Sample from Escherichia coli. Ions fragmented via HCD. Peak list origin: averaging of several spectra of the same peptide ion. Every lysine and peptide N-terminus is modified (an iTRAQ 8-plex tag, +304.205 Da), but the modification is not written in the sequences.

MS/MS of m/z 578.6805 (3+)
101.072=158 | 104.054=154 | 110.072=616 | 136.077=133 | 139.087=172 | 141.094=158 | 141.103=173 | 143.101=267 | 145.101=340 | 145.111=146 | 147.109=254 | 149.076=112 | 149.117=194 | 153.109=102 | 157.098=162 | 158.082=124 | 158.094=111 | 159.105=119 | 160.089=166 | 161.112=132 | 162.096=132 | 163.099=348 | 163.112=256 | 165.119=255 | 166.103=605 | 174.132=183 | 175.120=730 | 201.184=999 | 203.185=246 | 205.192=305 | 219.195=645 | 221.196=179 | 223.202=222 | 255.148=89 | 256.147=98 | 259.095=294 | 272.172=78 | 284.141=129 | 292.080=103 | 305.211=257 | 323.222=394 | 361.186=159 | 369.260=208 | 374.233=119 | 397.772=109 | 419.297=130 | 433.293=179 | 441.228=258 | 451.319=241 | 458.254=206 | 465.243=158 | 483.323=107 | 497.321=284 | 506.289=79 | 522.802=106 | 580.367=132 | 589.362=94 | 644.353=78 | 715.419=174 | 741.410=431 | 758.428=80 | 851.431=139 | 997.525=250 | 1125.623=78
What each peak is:
| m/z | ion |
|---|---|
| 175.120 | y1 +R |
| 458.254 | y3 +PW |
| 644.353 | y5 +SV |
| 741.410 | y6 +P |
| 997.525 | y9 +GAQ |
| 369.260 | b1++ +K |
| 397.772 | b2++ +G |
| 433.293 | b3++ +A |
| 497.321 | b4++ +Q |
| 589.362 | b6++ +PS |
| 158.094 | y1-NH3 |
| 441.228 | y3-NH3 |
| 580.367 | b6-H2O++ |
| 101.072 | immonium Q |
| 305.211 | whole tag |
Peptide call: KGAQPSVPWR
Confidence: 0.98
Alternative assignments: none
Modified residues: only the fixed ones | Explained intensity: 25% | Backbone bonds with an ion: 8 of 9 | Protein's organism: Escherichia coli | Residues whose order the peaks leave open: P8-W9